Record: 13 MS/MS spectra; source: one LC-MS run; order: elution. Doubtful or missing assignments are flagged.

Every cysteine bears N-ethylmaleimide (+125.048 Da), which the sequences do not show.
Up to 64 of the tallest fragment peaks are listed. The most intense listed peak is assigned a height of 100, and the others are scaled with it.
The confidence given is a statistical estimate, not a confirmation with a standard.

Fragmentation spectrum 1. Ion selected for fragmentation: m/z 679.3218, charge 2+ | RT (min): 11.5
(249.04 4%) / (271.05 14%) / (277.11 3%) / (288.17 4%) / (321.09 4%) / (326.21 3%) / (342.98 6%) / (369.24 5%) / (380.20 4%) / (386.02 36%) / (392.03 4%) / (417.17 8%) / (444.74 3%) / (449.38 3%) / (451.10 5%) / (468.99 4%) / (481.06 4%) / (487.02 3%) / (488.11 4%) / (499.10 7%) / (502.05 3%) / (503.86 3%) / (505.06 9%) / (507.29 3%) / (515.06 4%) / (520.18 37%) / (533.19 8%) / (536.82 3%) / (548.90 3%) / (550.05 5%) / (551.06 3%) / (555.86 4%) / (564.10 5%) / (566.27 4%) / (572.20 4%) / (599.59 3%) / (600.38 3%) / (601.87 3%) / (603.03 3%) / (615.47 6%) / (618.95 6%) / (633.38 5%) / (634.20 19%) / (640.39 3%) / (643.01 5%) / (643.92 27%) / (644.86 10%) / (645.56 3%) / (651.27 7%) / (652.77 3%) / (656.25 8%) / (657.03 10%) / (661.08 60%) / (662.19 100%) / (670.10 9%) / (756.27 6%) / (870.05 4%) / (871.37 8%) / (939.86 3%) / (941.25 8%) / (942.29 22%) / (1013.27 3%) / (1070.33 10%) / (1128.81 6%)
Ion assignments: nothing assigned
What it could be: no confident match

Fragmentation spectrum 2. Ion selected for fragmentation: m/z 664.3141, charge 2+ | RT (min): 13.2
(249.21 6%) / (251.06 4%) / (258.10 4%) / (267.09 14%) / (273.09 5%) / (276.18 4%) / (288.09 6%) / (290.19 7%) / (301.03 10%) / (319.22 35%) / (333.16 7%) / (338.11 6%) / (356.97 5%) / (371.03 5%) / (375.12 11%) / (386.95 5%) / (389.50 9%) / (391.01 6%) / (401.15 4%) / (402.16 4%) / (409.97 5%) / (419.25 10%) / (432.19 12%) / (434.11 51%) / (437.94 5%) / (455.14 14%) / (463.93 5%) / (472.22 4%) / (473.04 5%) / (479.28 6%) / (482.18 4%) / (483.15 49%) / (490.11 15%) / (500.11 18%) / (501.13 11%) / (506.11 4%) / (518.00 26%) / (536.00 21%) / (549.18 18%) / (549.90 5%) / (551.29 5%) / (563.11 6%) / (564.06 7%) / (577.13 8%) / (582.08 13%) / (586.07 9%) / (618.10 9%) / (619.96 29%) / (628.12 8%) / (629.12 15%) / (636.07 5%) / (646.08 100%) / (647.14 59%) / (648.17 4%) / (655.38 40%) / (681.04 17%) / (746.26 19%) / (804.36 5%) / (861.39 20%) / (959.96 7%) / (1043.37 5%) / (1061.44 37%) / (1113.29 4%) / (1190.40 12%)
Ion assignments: nothing assigned
What it could be: unassigned

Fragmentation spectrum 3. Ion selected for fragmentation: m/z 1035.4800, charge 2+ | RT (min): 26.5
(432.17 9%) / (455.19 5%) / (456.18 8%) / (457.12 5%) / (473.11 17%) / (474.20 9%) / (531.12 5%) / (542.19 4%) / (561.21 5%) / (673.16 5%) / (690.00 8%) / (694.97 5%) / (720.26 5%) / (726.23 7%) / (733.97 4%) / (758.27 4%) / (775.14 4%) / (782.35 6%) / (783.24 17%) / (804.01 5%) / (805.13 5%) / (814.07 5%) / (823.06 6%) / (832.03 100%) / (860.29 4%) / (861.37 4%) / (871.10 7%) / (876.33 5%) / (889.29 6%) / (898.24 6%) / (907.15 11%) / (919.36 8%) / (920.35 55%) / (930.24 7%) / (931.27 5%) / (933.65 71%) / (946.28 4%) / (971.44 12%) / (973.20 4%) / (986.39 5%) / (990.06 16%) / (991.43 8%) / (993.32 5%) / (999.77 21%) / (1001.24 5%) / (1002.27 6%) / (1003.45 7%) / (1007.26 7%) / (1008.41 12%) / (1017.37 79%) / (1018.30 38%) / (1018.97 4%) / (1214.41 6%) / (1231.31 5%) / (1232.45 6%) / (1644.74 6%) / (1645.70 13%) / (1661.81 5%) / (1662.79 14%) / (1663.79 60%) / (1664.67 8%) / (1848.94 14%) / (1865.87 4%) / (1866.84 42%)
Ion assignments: nothing assigned
What it could be: unassigned

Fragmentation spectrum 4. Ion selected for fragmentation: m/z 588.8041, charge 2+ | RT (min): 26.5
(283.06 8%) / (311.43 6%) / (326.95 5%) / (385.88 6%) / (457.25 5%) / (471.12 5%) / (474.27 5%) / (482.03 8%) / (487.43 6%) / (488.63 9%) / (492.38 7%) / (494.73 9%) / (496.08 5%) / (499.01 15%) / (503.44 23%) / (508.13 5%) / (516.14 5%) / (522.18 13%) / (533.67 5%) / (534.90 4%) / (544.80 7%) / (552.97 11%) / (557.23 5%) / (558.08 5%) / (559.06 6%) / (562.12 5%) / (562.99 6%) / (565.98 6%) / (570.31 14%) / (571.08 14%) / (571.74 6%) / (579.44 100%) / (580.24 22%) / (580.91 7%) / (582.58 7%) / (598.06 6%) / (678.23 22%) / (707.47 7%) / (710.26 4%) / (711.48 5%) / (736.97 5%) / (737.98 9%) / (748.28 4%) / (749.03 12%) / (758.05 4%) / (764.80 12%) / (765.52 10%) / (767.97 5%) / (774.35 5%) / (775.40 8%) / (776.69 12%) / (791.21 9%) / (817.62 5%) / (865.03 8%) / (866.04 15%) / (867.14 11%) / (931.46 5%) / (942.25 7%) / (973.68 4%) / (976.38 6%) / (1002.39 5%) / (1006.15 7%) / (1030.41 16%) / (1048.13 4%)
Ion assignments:
y6	522.18
y8 +VG	678.23
y9 +L	791.21
y11 +NA	976.38
y11²⁺	488.63
b5	499.01
b12	1030.41
y7-NH3	562.12
y9-NH3	774.35
b5-NH3	482.03
a5	471.12
What it could be:
1. AENALVGGGFGGK [good]
Mass error: +0.1 ppm | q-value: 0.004

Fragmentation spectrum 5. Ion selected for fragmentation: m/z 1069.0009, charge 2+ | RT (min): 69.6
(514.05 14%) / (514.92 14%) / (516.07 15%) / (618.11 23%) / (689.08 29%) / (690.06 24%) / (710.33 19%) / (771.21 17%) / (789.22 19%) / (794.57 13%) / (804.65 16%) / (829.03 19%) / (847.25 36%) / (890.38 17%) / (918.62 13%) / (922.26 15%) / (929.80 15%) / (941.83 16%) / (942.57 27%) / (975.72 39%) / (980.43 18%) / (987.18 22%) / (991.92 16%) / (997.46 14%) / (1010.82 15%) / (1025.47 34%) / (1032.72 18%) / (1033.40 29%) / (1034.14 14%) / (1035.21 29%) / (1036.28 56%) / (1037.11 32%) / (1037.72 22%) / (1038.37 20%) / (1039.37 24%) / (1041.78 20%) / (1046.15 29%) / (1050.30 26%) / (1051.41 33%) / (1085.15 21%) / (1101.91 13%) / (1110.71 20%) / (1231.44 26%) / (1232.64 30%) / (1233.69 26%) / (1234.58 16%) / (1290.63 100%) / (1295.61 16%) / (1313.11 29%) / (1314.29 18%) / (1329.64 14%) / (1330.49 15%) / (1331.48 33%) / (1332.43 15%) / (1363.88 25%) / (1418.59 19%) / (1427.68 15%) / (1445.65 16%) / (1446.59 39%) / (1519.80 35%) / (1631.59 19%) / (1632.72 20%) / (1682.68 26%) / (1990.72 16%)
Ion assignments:
y6	710.33
y11	1290.63
y12 +Q	1418.59
y13 +T	1519.80
y14 +Y	1682.68
y16²⁺ +HM	975.72
b5	618.11
b7 +TQ	847.25
b12	1427.68
b17	1990.72
What it could be:
1. DAHMYTQPQLEIYADDVK [good]
Mass error: +1.8 ppm | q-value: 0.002

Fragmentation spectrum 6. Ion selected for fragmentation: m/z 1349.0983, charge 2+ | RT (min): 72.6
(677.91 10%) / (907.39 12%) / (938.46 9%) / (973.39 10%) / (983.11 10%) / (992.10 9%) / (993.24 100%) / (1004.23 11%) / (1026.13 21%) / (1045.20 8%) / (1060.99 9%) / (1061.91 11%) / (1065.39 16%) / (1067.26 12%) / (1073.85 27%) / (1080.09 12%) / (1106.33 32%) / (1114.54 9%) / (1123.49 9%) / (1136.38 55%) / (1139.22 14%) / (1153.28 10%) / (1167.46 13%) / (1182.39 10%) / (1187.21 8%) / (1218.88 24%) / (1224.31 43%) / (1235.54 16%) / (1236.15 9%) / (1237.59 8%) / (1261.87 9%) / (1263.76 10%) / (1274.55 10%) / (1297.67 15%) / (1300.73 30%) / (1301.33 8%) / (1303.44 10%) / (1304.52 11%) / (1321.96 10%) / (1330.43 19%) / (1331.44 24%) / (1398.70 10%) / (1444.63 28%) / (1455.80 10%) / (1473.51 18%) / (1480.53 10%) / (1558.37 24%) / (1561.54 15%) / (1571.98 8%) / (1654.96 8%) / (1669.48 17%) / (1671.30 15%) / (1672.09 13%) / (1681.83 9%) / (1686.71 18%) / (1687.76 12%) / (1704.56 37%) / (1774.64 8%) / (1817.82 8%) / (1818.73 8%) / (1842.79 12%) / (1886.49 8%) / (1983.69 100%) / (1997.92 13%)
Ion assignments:
y8	993.24
y9 +S	1080.09
y10 +S	1167.46
y11 +G	1224.31
y13 +GY	1444.63
y14 +N	1558.37
y17 +SQL	1886.49
y18 +P	1983.69
y19²⁺ +Y	1073.85
y20²⁺ +V	1123.49
y23²⁺ +GYG	1261.87
b10	1026.13
b11 +L	1139.22
b14 +NGY	1473.51
b17 +GSS	1704.56
What it could be:
1. SSGYGVYPSQLNGYGSSPPYSQMDR [firm]
Mass error: +0.3 ppm | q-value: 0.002

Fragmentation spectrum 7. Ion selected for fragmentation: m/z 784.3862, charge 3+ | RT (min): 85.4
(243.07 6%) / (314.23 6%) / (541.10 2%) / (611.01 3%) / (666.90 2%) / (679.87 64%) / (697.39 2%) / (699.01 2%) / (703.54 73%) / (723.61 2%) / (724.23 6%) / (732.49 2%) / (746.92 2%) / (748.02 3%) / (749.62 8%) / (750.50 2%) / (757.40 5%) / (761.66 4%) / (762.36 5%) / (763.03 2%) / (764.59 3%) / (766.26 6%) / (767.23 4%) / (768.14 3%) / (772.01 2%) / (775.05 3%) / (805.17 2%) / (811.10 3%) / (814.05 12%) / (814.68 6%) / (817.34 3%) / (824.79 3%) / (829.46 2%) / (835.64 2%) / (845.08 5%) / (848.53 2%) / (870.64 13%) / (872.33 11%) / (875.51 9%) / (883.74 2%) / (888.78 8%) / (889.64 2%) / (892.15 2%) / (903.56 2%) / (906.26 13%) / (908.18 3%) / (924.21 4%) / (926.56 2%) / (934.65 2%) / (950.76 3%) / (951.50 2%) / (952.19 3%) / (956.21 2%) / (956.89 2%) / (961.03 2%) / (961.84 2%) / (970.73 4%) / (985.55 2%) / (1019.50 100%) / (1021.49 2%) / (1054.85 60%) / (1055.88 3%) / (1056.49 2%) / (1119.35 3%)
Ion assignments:
y8	1021.49
y13²⁺	814.05
y14²⁺ +I	870.64
y15²⁺ +A	906.26
y17²⁺ +PE	1019.50
y17³⁺	679.87
y18²⁺ +A	1054.85
y18³⁺	703.54
b2 +LE	243.07
b3 +A	314.23
What it could be:
1. LEAPEAIESNIYVMTEEERK [firm]
Mass error: +0.2 ppm | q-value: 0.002

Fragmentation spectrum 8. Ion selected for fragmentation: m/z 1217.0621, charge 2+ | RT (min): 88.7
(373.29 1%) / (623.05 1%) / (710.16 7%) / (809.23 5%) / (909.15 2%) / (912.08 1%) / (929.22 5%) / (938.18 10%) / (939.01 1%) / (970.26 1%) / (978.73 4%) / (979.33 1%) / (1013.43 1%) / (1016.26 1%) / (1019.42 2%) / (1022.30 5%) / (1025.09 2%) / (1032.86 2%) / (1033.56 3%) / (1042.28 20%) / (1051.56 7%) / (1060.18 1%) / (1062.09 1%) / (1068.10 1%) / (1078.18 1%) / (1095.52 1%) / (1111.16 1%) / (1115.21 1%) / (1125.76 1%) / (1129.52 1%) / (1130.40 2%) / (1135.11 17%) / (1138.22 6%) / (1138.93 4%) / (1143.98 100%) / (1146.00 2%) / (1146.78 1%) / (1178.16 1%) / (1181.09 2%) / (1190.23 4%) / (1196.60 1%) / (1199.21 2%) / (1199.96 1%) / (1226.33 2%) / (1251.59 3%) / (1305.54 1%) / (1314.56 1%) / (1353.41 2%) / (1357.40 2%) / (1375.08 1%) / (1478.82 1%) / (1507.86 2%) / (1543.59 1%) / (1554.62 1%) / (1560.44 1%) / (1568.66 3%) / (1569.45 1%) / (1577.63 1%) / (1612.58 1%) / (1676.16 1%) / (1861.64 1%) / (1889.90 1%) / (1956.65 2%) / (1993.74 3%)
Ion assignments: nothing assigned
What it could be: unidentified

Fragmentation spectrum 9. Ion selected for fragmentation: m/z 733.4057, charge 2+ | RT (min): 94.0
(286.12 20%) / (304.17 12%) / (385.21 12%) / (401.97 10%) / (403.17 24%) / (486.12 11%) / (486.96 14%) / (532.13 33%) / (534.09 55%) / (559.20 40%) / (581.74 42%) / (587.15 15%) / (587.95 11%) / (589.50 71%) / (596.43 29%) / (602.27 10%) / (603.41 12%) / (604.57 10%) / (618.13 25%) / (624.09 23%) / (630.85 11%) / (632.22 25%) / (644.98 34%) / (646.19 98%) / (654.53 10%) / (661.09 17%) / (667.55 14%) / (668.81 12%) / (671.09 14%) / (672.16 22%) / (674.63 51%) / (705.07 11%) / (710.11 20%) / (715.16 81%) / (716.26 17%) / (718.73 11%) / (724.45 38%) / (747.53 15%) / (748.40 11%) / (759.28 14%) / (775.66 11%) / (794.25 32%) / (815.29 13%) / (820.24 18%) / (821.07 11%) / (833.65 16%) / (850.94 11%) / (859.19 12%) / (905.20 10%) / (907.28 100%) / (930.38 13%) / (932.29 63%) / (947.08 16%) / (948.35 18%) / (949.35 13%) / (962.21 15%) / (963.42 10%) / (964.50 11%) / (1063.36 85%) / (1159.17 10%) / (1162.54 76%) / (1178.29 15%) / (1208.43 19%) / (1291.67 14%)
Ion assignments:
y4	403.17
y6 +GV	559.20
y7 +I	672.16
y9 +PY	932.29
b4	534.09
b6 +PY	794.25
b7 +I	907.28
b9 +GV	1063.36
b9²⁺	532.13
b10 +V	1162.54
b10²⁺	581.74
b11²⁺ +E	646.19
b12²⁺ +G	674.63
p-H2O²⁺	724.45
What it could be:
1. YRTLPYIGVVEGV [firm]
Mass error: -0.6 ppm | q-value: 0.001

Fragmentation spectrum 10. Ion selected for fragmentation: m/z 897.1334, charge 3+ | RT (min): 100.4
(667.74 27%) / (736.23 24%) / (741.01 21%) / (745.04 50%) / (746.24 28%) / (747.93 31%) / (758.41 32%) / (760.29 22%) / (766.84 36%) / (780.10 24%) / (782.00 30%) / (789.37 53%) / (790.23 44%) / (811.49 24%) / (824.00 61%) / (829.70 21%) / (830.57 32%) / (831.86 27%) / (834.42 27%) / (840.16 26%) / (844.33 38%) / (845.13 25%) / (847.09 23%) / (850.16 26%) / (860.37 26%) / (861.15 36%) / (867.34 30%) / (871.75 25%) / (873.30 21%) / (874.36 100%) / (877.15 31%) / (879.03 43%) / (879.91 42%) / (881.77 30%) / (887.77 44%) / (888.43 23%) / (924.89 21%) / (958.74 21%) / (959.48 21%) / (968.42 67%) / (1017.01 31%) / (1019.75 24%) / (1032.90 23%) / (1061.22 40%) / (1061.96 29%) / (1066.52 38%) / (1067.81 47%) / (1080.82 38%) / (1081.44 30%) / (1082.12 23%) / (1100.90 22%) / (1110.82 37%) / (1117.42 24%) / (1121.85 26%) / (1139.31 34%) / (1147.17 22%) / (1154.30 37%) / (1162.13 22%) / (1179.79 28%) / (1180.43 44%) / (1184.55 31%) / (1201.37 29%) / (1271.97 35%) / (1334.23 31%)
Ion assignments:
y8	888.43
y13²⁺	747.93
y19²⁺	1061.96
y21²⁺ +FV	1184.55
b10	1081.44
b13²⁺ +NRH	745.04
b19²⁺	1066.52
b21²⁺ +ID	1180.43
b23²⁺ +IA	1271.97
b9 or y17²⁺	968.42
What it could be:
1. GTYFVADTLINRHPDTDTLIDIAK [good]
Mass error: +0.9 ppm | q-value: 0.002

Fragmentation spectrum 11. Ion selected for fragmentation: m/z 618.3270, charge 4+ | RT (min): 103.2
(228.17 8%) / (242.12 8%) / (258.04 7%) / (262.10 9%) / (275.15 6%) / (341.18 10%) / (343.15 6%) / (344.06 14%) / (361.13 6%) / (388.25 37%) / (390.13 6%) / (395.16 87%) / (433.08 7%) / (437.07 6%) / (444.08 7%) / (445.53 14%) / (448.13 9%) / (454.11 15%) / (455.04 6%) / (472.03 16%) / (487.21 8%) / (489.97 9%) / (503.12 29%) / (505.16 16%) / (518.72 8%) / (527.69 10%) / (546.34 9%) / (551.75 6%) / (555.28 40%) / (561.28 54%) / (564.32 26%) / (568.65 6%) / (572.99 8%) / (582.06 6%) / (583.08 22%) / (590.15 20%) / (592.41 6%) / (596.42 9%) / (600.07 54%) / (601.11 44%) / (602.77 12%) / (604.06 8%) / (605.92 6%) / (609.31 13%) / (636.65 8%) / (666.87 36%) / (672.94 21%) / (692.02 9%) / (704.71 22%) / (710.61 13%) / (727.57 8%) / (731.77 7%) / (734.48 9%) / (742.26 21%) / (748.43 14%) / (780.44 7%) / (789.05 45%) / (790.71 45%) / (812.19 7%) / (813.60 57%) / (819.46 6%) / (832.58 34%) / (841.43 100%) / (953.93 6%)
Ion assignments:
y3 +EER	433.08
y4 +M	564.32
y5 +Q	692.02
y6 +P	789.05
y6²⁺	395.16
y19³⁺	748.43
b2 +LN	228.17
b3 +I	341.18
b4 +L	454.11
b13²⁺	734.48
b14²⁺ +I	790.71
b15²⁺ +T	841.43
b15³⁺	561.28
b17²⁺ +PQ	953.93
b15-H2O²⁺	832.58
b4 iso1	455.04
What it could be:
1. LNILPDIHPHVAFITPQMEER [good]
Mass error: -2.0 ppm | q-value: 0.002

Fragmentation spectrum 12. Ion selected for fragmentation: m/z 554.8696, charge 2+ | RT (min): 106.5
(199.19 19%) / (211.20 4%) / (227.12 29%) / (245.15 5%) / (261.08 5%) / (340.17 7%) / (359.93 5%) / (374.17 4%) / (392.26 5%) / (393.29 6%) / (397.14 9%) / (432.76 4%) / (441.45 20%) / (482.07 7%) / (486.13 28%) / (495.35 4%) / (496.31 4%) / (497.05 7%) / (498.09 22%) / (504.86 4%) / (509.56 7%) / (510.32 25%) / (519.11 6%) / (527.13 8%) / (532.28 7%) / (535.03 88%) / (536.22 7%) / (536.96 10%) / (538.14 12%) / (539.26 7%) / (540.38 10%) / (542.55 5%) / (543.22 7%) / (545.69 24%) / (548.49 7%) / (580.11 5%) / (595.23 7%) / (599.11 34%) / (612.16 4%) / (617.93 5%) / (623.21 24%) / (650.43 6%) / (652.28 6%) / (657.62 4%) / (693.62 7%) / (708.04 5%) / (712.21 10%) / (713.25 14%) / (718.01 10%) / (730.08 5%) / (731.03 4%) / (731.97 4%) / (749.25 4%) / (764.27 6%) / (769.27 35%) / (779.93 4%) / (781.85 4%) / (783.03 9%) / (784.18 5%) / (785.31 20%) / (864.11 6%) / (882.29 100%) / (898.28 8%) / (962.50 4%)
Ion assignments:
y4	486.13
y5 +L	599.11
y6 +L	712.21
y7 +G	769.27
y8 +L	882.29
y8²⁺	441.45
y9²⁺ +I	498.09
b2 +LI	227.12
b3 +L	340.17
b4 +G	397.14
b5 +L	510.32
b6 +L	623.21
b9 +PLE	962.50
p-H2O²⁺	545.69
What it could be:
1. LILGLLPLEK [good]
Mass error: -1.9 ppm | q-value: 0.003

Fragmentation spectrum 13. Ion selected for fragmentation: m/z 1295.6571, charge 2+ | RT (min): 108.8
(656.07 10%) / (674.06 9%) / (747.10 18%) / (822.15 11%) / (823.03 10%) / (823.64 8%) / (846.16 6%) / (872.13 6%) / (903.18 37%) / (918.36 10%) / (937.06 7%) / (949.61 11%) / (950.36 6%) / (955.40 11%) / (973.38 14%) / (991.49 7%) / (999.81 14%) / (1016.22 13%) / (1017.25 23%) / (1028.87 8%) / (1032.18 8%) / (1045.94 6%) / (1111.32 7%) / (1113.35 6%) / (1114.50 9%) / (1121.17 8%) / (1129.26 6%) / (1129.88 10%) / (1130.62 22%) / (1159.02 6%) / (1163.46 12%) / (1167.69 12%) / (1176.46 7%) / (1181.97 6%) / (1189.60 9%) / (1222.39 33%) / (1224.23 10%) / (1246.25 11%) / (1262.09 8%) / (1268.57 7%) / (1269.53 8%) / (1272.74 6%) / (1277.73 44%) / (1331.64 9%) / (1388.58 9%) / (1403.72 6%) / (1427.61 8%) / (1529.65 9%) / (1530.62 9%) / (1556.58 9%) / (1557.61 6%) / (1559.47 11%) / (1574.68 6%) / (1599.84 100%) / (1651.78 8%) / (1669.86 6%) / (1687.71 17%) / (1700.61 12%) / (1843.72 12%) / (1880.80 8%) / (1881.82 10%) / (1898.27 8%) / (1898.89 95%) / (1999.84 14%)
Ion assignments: nothing assigned
What it could be: not identified

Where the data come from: Proteolytic enzyme: trypsin. The mass spectrometer used was Orbitrap Fusion Lumos, with CID as the fragmentation method. Fragment masses are of low resolution, good to about 0.5 m/z.